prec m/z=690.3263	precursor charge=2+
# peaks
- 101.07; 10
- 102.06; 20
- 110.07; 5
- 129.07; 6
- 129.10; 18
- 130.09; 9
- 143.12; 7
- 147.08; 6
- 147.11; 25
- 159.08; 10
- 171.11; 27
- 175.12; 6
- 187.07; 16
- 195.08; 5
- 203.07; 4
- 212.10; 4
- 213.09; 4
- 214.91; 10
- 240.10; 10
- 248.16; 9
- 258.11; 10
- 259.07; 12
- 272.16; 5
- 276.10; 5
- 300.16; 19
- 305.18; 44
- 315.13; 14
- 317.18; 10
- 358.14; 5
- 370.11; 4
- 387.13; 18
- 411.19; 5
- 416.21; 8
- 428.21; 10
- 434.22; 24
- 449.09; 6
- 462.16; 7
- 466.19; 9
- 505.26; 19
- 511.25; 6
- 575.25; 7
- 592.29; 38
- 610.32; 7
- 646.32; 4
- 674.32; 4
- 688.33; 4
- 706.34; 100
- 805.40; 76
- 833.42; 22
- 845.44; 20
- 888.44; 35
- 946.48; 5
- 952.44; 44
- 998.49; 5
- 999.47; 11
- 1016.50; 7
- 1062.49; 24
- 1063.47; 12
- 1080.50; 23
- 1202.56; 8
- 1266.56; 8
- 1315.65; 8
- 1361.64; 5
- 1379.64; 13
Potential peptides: {"LGEQM[+15.9949]VNSAEGTK": 0.99}
PTMs: oxidation on M5
Error: -1.3 ppm
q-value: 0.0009
Precursor neutral mass: 1378.638 Da
Order not fixed by the main ion series: none
Assigned peaks: 147.11 [y1] | 248.16 [y2] | 305.18 [y3] | 434.22 [y4] | 505.26 [y5] | 592.29 [y6] | 706.34 [y7] | 805.40 [y8] | 952.44 [y9] | 1080.50 [y10] | 1266.56 [y12] | 171.11 [b2] | 300.16 [b3] | 428.21 [b4] | 575.25 [b5] | 674.32 [b6] | 129.10 [y1-18] | 130.09 [y1-17] | 416.21 [y4-18] | 688.33 [y7-18] | 888.44 [y9-64] | 1016.50 [y10-64] | 1062.49 [y10-18] | 1063.47 [y10-17] | 1202.56 [y12-64] | 411.19 [b4-17] | 511.25 [b5-64] | 610.32 [b6-64] | 143.12 [a2] | 272.16 [a3] | 646.32 [a6] | 1379.64 [p] | 159.08 [SA internal] | 187.07 [GE internal] | 240.10 [EQ-18 internal] | 258.11 [EQ internal] | 276.10 [QM[+15.9949] internal] | 315.13 [GEQ internal] | 462.16 [GEQM[+15.9949] internal] | 101.07 [Imm-Q] | 102.06 [Imm-E]

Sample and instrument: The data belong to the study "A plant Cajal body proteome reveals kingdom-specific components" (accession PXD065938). Sample origin: Nicotiana benthamiana. Sample conditions: material: leaf; extract: streptavidin-enriched biotinylated proteins; treatment: biotin labelling; method: Q Exactive HF, top7; pooled peak list. Protein cleavage by trypsin. Peaks come from MaxQuant's processed lists, in which most multiply charged fragments are given as 1+.